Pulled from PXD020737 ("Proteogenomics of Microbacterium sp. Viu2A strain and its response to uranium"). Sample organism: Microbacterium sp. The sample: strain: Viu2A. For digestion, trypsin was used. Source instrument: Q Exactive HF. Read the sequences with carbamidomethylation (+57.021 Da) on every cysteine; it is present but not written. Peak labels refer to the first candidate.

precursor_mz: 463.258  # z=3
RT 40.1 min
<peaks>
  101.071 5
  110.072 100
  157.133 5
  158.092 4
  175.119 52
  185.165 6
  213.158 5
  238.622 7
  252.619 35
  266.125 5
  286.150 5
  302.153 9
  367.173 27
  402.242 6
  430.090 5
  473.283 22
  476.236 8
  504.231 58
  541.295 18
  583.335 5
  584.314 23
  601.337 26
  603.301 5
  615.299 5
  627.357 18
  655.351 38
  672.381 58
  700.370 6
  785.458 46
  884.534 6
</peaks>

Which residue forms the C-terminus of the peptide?
Arginine, symbol R.

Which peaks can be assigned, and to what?
y1 +R (175.12), y3 +VQ (402.24), y4 +A (473.28), y5 +Q (601.34), y6 +A (672.38), y7 +L (785.46), y8 +V (884.53), b4 (367.17), b5 +H (504.23), b5^2 (252.62), b6 +V (603.30), b6^2 (302.15), y1-NH3 (158.09), y2-NH3 (286.15), y5-NH3 (584.31), y6-NH3 (655.35), a5 (476.24), internal VL-CO (185.17), internal VL (213.16), imm Q (101.07), imm H (110.07)

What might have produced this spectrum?
HSAAHVLAQAVQR
P(correct): 99%
Alternative assignments: nothing close

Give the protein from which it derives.
Threonine--tRNA ligase (thrS, A0AAD3X8C7, Microbacterium maritypicum), residues 57 to 69.

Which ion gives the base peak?
At m/z 110.072 the ion is imm H, which denotes the immonium ion of histidine.

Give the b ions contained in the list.
b4, b5 and b6.